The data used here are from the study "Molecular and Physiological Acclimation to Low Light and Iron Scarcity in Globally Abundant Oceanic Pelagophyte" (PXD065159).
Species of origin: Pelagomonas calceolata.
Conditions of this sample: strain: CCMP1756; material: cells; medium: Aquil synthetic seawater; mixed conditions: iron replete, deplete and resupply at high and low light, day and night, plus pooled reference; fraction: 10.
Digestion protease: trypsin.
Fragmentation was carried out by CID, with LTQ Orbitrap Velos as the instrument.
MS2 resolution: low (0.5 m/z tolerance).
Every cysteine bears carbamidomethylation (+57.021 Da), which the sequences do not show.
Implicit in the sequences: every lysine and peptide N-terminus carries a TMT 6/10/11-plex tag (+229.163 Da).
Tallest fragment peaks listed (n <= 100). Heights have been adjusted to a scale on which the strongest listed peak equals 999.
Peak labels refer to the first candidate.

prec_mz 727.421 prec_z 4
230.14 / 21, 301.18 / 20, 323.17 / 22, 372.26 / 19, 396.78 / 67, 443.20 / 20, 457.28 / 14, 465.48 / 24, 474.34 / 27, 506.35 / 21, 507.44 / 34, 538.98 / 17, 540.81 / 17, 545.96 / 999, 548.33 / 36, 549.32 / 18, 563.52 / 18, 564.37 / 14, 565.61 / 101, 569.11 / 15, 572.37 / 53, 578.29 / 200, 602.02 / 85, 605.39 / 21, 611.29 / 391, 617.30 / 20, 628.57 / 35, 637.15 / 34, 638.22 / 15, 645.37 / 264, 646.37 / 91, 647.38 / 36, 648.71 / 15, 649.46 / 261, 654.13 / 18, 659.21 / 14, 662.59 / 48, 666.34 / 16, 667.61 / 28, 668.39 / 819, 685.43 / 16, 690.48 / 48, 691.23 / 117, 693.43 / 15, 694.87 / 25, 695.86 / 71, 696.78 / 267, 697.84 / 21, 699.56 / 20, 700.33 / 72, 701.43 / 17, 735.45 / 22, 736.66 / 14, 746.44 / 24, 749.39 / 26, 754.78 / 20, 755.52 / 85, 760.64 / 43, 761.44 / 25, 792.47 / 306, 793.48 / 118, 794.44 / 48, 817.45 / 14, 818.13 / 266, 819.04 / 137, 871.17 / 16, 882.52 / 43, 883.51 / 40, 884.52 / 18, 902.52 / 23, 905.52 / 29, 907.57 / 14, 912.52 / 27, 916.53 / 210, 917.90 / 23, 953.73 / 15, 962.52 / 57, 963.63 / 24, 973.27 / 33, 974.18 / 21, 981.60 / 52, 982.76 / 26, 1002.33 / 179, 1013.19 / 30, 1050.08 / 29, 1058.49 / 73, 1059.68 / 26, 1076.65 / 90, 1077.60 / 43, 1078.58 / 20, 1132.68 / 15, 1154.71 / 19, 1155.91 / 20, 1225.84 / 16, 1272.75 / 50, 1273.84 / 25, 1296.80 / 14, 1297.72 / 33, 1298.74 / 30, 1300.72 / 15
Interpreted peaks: 548.33 -> y4, 645.37 -> y5, 792.47 -> y6, 905.52 -> y7, 962.52 -> y8, 1076.65 -> y9, 1272.75 -> y11, 637.15 -> y11²⁺, 565.61 -> b4²⁺, 818.13 -> b9²⁺, 545.96 -> b9³⁺, 578.29 -> b10³⁺, 916.53 -> b11²⁺, 611.29 -> b11³⁺, 973.27 -> b12²⁺, 649.46 -> b12³⁺, 668.39 -> b13³⁺, 755.52 -> b3-NH3 or y18³⁺, 646.37 -> y5 13C, 793.48 -> y6 13C, 963.63 -> y8 13C, 1077.60 -> y9 13C, 1273.84 -> y11 13C
Candidates:
- KGQKPPPVDPVNGIFPNCVR: 99%
Modified residues: only the fixed ones; Chemical formula: C123[13C]12H219N32[15N]3O33S; Matched intensity: 63%; Bond coverage: 9 of 19; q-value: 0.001; Measured neutral mass: 2905.655 Da; Stretches of unproven order: K1-K4, P5-D9, N17-R20